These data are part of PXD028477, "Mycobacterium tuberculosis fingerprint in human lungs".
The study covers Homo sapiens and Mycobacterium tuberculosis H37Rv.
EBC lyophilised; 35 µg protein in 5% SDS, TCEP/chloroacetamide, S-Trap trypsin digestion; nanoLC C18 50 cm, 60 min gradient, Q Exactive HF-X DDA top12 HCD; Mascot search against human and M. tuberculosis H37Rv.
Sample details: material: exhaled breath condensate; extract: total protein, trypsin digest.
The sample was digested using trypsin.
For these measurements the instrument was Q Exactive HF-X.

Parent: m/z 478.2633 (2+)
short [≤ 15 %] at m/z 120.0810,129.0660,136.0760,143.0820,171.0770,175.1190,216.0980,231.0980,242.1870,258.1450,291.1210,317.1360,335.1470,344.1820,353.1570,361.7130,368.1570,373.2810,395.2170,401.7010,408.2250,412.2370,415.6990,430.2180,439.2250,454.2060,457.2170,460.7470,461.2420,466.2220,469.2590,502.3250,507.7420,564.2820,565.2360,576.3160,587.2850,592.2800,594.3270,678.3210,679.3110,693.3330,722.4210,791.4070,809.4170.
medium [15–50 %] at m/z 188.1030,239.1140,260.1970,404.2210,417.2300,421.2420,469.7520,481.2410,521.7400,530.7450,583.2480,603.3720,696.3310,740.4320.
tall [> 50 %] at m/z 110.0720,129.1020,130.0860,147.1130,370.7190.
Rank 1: NTHTEILK
Certainty: confident, 99%
Modifications: none
Chemical formula: C41H70N12O14
Calculated mass: 954.5134 Da
Precursor error: -1.5 ppm
Explained intensity: 73%
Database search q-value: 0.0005
Protein match: Alpha-1-antiproteinase (SERPINA1, P34955)
Location: 93-100
Specificity: one end was not made by the enzyme
Stretches of unproven order: none
Fragment annotation: 110.07 [H immonium]; 129.10 [y1-H2O]; 130.09 [y1-NH3]; 147.11 [y1]; 188.10 [a2]; 216.10 [b2]; 231.10 [int TE]; 239.11 [int TH]; 242.19 [y2-H2O]; 260.20 [y2]; 335.15 [b3-H2O]; 344.18 [int TEI]; 353.16 [b3]; 361.71 [y6-H2O^2]; 368.16 [int HTE]; 370.72 [y6^2]; 373.28 [y3]; 412.24 [y7-H2O^2]; 421.24 [y7^2]; 454.21 [b4]; 469.26 [prec-H2O^2]; 469.75 [prec-NH3^2]; 481.24 [int HTEI]; 502.33 [y4]; 565.24 [b5-H2O]; 583.25 [b5]; 603.37 [y5]; 678.32 [b6-H2O]; 679.31 [b6-NH3]; 696.33 [b6]; 722.42 [y6-H2O]; 740.43 [y6]; 791.41 [b7-H2O]; 809.42 [b7]